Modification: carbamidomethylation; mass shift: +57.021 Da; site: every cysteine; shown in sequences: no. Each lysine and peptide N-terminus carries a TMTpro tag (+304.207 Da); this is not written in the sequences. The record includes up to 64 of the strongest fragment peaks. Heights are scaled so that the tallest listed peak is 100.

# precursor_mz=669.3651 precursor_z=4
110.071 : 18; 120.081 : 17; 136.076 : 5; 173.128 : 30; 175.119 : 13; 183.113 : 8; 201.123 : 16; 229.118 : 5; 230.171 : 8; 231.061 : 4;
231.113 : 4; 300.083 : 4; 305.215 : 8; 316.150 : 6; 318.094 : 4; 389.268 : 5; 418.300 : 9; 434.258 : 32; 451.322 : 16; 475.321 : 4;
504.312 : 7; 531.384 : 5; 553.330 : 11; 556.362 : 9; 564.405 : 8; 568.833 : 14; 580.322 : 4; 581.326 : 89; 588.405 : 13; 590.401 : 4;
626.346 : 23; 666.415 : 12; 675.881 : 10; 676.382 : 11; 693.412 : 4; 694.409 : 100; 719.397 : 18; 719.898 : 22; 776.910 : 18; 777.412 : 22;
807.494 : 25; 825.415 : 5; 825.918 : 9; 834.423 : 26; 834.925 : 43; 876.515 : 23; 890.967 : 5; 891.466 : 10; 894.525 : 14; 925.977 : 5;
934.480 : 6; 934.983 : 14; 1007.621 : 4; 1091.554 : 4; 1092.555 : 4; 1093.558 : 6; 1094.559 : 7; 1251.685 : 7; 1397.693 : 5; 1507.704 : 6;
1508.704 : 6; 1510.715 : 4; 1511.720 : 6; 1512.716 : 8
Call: EFLLSLDDSVDETEAVKR - 0.99
Monoisotopic mass: 2673.4358 Da
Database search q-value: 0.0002
From protein: Serrate RNA effector molecule homolog (SRRT, Q9BXP5)
Location: 154-171
Taxon: Homo sapiens
Measured neutral mass: 2673.431 Da
Fragment annotation:
Imm-F	120.081
internal-LS-CO	173.128
y1	175.119
internal-LS-H2O	183.113
internal-LS	201.123
internal-LD	229.118
internal-DD	231.061
internal-DDS-H2O	300.083
whole tag	305.215
internal-SLD	316.150
internal-DDS	318.094
y4^2	389.268
b1	434.258
y6^2	504.312
a2	553.330
y7^2	568.833
b2	581.326
y8^2	626.346
a3	666.415
y9^2	675.881
y9^2 13C	676.382
b3	694.409
y10^2	719.397
y10^2 13C	719.898
y11^2	776.910
y11^2 13C	777.412
b4	807.494
y12-H2O^2	825.415
y12-NH3^2	825.918
y12^2	834.423
y12^2 13C	834.925
b5-H2O	876.515
y13^2	890.967
y13^2 13C	891.466
b5	894.525
y14-NH3^2	925.977
y14^2	934.480
y8	1251.685

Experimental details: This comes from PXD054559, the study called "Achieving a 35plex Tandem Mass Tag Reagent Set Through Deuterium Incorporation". organism=Homo sapiens. Sample conditions: material: cells. The peptides result from digestion with trypsin. Fragmentation was done with HCD.